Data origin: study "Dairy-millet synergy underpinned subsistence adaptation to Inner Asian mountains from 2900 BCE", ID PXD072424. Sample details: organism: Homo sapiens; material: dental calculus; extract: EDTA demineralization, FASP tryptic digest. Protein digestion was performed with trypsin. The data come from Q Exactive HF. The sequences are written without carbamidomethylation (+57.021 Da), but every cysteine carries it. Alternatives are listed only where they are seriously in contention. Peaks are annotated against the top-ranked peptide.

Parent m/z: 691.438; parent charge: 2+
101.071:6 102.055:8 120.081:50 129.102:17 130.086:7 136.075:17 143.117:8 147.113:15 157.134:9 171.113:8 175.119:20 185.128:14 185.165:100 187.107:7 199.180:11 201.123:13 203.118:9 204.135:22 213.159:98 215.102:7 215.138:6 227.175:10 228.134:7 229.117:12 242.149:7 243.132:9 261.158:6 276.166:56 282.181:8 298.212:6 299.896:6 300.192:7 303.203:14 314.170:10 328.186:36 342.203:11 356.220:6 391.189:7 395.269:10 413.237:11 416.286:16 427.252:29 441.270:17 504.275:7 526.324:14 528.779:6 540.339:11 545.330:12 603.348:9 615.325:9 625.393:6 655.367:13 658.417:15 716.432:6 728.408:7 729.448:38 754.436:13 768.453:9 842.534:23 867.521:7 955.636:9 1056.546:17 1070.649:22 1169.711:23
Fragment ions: 147.113 y1 +K, 204.135 y2 +G, 303.203 y3 +V, 416.286 y4 +L, 545.330 y5 +E, 658.417 y6 +L, 729.448 y7 +A, 842.534 y8 +I, 1070.649 y10 +N[+0.9840]L, 1169.711 y11 +V, 213.159 b2 +VL, 427.252 b4 +VN[+0.9840], 540.339 b5 +L, 129.102 y1-H2O, 130.086 y1-NH3, 187.107 y2-NH3, 356.220 y7-H2O++, 185.165 a2, 157.134 int. IA-CO, 185.128 int. IA, 199.180 int. LI-CO, 201.123 int. N[+0.9840]L-CO, 215.102 int. VN[+0.9840], 215.138 int. LE-CO, 227.175 int. LI, 229.117 int. N[+0.9840]L, 243.132 int. LE, 298.212 int. LIA, 314.170 int. ALE, 328.186 int. LVN[+0.9840], 342.203 int. N[+0.9840]LI, 413.237 int. N[+0.9840]LIA, 441.270 int. LVN[+0.9840]L, 102.055 Imm-E
Matches:
#1 VLVN[+0.9840]LIALELVGK	0.99
Calculated mass: 1380.8592 Da
Intensity explained: 65%
Bond coverage: 11 of 12
Precursor neutral mass: 1380.861 Da
Order taken from the database: V1-L2